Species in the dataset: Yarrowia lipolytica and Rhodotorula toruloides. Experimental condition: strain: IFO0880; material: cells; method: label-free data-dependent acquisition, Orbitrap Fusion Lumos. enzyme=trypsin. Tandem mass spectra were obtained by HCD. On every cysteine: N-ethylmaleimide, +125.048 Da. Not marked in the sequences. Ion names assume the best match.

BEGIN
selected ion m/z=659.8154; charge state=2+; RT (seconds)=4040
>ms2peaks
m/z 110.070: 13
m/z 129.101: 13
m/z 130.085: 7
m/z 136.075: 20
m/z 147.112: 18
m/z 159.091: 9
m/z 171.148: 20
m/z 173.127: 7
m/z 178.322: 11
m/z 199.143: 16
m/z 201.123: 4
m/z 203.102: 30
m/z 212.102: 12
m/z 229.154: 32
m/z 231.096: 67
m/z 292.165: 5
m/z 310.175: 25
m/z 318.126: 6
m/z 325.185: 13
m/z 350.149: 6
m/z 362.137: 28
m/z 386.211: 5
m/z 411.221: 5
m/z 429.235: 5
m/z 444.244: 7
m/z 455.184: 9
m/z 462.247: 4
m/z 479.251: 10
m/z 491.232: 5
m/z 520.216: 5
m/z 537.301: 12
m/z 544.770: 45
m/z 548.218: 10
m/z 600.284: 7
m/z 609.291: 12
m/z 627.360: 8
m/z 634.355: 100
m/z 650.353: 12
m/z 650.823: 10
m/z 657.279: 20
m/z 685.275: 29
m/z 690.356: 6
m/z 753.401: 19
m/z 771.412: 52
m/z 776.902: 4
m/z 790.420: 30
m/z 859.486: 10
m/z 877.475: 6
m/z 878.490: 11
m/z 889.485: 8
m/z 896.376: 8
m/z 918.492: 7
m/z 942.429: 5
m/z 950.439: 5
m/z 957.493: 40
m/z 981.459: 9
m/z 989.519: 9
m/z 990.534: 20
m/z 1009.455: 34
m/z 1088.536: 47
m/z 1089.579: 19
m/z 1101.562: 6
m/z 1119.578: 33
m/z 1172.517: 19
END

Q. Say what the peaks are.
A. {"y1 +K": 147.112, "y2 +Y": 310.175, "y4 +NI": 537.301, "y5 +P": 634.355, "y6 +H": 771.412, "y6²⁺": 386.211, "y7 +W": 957.493, "y7²⁺": 479.251, "y8 +M": 1088.536, "y8²⁺": 544.770, "y9²⁺ +E": 609.291, "b2 +TE": 231.096, "b3 +M": 362.137, "b4 +W": 548.218, "b5 +H": 685.275, "b7 +PN": 896.376, "b8 +I": 1009.455, "b9 +Y": 1172.517, "y1-H2O": 129.101, "y1-NH3": 130.085, "y2-H2O": 292.165, "y9-H2O²⁺": 600.284, "a2": 203.102, "a5": 657.279, "a8": 981.459, "int. PN": 212.102, "int. MW": 318.126, "int. PNI": 325.185, "int. MWH": 455.184, "int. HPNI": 462.247, "H immonium": 110.070, "Y immonium": 136.075, "W immonium": 159.091}

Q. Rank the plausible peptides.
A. TEMWHPNIYK (prob. 0.99)

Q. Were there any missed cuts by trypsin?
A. None were missed.